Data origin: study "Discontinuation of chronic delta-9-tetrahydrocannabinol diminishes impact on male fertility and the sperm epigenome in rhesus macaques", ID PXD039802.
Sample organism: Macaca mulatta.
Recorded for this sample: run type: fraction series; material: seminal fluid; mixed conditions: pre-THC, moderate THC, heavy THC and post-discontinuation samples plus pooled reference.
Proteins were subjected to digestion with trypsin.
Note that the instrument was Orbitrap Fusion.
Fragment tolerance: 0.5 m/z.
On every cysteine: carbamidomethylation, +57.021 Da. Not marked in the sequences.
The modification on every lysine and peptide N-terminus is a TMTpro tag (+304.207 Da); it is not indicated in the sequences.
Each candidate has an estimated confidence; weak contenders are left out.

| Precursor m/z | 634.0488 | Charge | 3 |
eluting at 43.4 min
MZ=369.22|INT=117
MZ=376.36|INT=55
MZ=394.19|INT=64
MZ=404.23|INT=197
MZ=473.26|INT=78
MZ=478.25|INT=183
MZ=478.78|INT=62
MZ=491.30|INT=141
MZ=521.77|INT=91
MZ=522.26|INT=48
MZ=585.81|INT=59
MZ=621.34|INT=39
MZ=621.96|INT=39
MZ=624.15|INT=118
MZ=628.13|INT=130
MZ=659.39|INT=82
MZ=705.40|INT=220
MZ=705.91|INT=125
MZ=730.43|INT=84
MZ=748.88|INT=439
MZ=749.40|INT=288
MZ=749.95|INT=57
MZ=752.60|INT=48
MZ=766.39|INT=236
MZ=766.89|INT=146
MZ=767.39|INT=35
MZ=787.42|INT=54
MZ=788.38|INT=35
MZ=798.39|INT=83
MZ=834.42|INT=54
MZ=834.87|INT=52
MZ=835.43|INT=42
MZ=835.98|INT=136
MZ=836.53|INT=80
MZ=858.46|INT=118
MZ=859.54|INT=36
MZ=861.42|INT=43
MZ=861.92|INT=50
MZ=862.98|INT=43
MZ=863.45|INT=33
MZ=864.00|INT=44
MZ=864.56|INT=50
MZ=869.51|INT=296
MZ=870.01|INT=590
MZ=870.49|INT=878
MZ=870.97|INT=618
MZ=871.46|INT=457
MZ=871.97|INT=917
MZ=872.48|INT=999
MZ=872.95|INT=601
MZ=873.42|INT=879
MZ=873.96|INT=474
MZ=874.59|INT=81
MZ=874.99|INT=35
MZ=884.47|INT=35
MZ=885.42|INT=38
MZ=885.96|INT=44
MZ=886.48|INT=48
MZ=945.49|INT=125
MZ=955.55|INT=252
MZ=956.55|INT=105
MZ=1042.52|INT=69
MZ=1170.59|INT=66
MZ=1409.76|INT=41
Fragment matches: 369.22: y3 +PPR, 955.55: y6 +PGK, 478.25: y6++, 1170.59: y9 +GAS, 585.81: y9++, 621.34: y10++ +A, 1409.76: y12 +PA, 705.40: y12++, 748.88: y13++ +S, 404.23: b1 +V, 491.30: b2 +S, 659.39: b4 +PA, 730.43: b5 +A, 787.42: b6 +G, 945.49: b8 +AS, 766.39: b11++ +PGK, 864.00: b13++ +PP, 521.77: y7++ or b9++, 858.46: b7 or y5, 628.13: parent-H2O+++, 788.38: b6 M+1, 956.55: y6 M+1
Assignment: VSPAAGASPGKPPR [99%]
Modifications: only the fixed ones; Formula: C72[13C]14H144N20[15N]4O23; Calculated mass: 1899.1187 Da; Error: +3.1 ppm; Share of listed intensity explained: 24%; Bond coverage: 8 of 13; Measured neutral mass: 1899.125 Da